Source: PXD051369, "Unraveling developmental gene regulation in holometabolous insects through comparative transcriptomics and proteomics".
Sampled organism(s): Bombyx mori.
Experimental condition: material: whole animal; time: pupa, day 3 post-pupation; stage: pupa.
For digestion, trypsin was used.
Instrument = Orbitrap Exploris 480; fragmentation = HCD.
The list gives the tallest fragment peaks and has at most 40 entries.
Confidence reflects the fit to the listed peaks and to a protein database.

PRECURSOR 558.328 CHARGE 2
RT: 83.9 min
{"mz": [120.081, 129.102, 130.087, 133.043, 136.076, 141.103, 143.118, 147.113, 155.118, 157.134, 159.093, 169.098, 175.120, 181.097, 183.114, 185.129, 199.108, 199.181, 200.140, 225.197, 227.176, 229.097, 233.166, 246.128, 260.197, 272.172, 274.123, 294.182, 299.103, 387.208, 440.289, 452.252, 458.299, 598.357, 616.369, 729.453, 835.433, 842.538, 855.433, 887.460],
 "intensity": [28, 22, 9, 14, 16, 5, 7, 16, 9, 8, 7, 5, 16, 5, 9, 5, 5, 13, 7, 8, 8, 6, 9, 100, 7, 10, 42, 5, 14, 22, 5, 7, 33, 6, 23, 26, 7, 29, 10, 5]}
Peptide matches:
1. C[Carbamidomethyl]LLLGTPTIK (confident)
PTMs: carbamidomethylation on C1 | Chemical formula: C50H90N12O14S | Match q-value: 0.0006 | Species: Bombyx mori | Precursor neutral mass: 1114.641 Da | Order not fixed by the main ion series: C1-L2, G5-T6, P7-T8
Peaks accounted for: y1-H2O (129.10), y1-NH3 (130.09), a1 (133.04), y1 (147.11), int(TP-H2O) (181.10), int(TP) (199.11), int(LL-CO) (199.18), int(LL) (227.18), a2 (246.13), y2 (260.20), b2 (274.12), b3 (387.21), y4-H2O (440.29), y4 (458.30), y6-H2O (598.36), y6 (616.37), y7 (729.45), y8 (842.54)